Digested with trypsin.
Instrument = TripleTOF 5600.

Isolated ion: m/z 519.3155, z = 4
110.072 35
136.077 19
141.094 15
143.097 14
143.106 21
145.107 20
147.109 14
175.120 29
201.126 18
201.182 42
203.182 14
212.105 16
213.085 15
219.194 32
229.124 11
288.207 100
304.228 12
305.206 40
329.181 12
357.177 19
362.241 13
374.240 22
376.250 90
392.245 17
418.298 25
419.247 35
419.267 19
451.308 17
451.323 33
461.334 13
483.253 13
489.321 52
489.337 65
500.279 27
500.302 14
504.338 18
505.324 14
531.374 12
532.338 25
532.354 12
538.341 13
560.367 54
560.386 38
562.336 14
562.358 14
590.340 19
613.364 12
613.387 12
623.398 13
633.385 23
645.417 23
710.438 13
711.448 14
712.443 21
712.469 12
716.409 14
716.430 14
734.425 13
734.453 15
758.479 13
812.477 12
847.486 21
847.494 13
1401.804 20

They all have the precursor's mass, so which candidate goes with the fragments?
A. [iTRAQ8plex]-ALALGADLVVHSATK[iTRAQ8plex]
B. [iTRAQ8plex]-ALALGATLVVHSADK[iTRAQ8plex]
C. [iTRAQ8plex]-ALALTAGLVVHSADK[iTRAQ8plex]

A ([iTRAQ8plex]-ALALGADLVVHSATK[iTRAQ8plex]). Count of matched b and y ions: 9 for A, 6 for B and 6 for C.

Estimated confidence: 0.99
Identified fragments:
ion	m/z
y1 +K[iTRAQ8plex]	451.32
y3 +AT	623.40
y4 +S	710.44
y5 +H	847.49
y11	1401.80
b1 +[iTRAQ8plex]-A	376.25
b2 +L	489.34
b3 +A	560.37
b14^2+	812.48
b5-H2O	712.47
a2	461.33
internal LGAD	357.18
immonium H	110.07